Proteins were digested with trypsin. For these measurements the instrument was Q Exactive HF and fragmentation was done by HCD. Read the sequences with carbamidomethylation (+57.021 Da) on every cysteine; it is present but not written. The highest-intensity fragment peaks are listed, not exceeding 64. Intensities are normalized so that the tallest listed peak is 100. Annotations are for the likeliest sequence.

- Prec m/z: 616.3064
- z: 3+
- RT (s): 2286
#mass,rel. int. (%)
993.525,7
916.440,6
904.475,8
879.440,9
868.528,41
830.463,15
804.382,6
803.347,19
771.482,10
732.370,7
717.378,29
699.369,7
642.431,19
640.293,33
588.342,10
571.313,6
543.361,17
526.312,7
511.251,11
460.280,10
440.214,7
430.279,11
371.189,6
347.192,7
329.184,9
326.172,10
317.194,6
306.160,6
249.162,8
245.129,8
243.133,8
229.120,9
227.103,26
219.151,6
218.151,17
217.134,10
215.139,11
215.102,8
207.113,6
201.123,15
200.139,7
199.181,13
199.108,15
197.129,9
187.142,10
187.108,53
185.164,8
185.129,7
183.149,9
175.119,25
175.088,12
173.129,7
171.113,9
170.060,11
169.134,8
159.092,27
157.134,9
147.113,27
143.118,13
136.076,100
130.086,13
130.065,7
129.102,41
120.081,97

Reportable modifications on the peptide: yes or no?
No, there is none to report.

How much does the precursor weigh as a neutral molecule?
Using (m/z − 1.00728) × 3, the mass is 1845.897 Da.

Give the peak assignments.
136.08	immonium Y
187.11	a2
129.10	y1-H2O
717.38	y6
147.11	y1
218.15	y2
201.12	y2-NH3
830.46	y7
130.09	y1-NH3
511.25	internal-PPSSAA
588.34	y5
460.28	y4
329.18	y3-H2O
215.10	b2
200.14	y2-H2O
699.37	y6-H2O
347.19	y3
440.21	internal-PPSSA
993.53	y8
571.31	y5-NH3

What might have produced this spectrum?
DVPPSSAAEYLEQLEAK
ID confidence: 99%
Also possible: none